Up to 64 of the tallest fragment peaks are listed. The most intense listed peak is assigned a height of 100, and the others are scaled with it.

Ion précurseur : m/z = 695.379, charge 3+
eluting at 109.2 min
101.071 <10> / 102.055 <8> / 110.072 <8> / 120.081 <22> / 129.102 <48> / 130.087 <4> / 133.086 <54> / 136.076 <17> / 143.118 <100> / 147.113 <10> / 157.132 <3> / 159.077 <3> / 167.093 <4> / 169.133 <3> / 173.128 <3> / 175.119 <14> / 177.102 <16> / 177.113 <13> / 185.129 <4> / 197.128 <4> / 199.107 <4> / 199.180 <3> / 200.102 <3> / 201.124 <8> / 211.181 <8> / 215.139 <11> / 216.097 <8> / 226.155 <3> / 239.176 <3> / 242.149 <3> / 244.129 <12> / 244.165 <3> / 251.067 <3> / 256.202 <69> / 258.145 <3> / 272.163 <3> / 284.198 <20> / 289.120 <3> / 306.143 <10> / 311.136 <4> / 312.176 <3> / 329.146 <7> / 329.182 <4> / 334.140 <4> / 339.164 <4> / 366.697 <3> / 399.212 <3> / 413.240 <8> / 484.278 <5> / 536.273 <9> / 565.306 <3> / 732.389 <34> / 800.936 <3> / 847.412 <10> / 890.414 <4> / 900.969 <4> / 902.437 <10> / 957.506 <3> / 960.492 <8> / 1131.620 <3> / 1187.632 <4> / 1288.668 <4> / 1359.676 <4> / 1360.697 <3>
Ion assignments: Imm-Q (101.071), Imm-E (102.055), Imm-H (110.072), a1 (143.118), internal IA-28 (157.132), internal TG (159.077), internal PV-28 (169.133), y1 (175.119), internal IA (185.129), internal PV (197.128), internal AQ (200.102), internal TGG (216.097), internal QI (242.149), a2 (256.202), b2 (284.198), internal EAQ-18 (311.136), y2 (312.176), internal EAQ (329.146), internal TGGI (329.182), y6(2+) (366.697), y3 (399.212), b3 (413.240), b4 (484.278), y4 (536.273), y6 (732.389), y15(2+) (800.936), y7 (847.412), y17(2+) (900.969), y18(2+) (957.506), y8 (960.492), y11 (1187.632), y12 (1288.668)
Top hit: (cam)-LLEAQIATGGIIDPVHSHR
Estimated confidence: fairly high
Other possibilities: nothing close
Elemental formula: C91H150N28O28
Explained intensity: 55%
Bonds covered: 13 of 18
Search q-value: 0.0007
Residues the ladder does not order: Q5-A7, G9-I11, P14-V15

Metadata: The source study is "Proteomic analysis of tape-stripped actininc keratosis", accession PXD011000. This one is from Homo sapiens. Tape-stripped stratum corneum; RapiGest extraction with sonication and heating, TCEP reduction, iodoacetamide alkylation, trypsin digestion, Oasis HLB desalting; label-free LC-MS/MS on Q Exactive. Peptides were produced with trypsin as the protease. Which instrument and fragmentation? Q Exactive and HCD.